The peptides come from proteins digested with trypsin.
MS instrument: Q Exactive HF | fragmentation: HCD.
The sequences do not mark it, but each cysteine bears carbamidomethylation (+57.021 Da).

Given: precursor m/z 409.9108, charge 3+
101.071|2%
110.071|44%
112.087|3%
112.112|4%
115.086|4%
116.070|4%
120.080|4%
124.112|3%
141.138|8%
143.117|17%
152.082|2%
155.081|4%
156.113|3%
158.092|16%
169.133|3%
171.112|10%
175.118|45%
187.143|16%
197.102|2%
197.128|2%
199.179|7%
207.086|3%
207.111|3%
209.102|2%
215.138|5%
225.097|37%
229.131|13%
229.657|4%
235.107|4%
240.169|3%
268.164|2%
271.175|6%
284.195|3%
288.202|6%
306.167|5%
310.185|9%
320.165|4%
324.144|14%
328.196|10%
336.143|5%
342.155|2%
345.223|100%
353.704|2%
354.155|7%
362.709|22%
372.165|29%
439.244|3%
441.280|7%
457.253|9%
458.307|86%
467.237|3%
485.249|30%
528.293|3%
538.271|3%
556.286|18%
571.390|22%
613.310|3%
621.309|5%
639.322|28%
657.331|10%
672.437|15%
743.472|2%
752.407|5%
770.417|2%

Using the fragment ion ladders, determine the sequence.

Precursor neutral mass is 1226.711 Da (m/z 409.9108, charge state 3+).

y series read C-terminus first; origin at water plus a proton (19.018):
y1 175.118: +156.100 = R
y2 288.202: +113.084 = L/I
y3 345.223: +57.021 = G
y4 458.307: +113.084 = L/I
y5 571.390: +113.083 = L/I
y6 672.437: +101.047 = T
y7 743.472: +71.035 = A
What is left from the last y ion to MH+: 484.25 = a gap of unknown composition

The b series goes from the N-terminus, and its starting value is a proton (1.007):
b2 225.097: +224.090 = a mass that would fit H + S
b3 372.165: +147.068 = F
b4 485.249: +113.084 = L/I
b5 556.286: +71.037 = A
b6 657.331: +101.045 = T
b7 770.417: +113.086 = L/I

That gives <gap 224.090>FLATLLGLR; these steps do not settle the rest. L = Leu or Ile.

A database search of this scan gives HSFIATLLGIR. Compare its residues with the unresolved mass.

224.090 Da is HS, whose residues add up to 224.091.
Its calculated mass is 1226.714 Da, and the precursor gives 1226.711.

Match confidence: 0.99
Marked peaks:
175.12  y1
288.20  y2
345.22  y3
458.31  y4
229.66  y4^2
571.39  y5
672.44  y6
743.47  y7
225.10  b2
372.17  b3
485.25  b4
556.29  b5
657.33  b6
770.42  b7
158.09  y1-NH3
271.18  y2-NH3
328.20  y3-NH3
441.28  y4-NH3
207.09  b2-H2O
354.16  b3-H2O
467.24  b4-H2O
538.27  b5-H2O
639.32  b6-H2O
320.17  b6-H2O^2
752.41  b7-H2O
197.10  a2
457.25  a4
528.29  a5
143.12  LG-CO internal
171.11  LG internal
187.14  TL-CO internal
197.13  TL-H2O internal
207.11  SF-CO internal
215.14  TL internal
235.11  SF internal
284.20  LLG internal
110.07  immonium H
112.09  immonium R-NH3
120.08  immonium F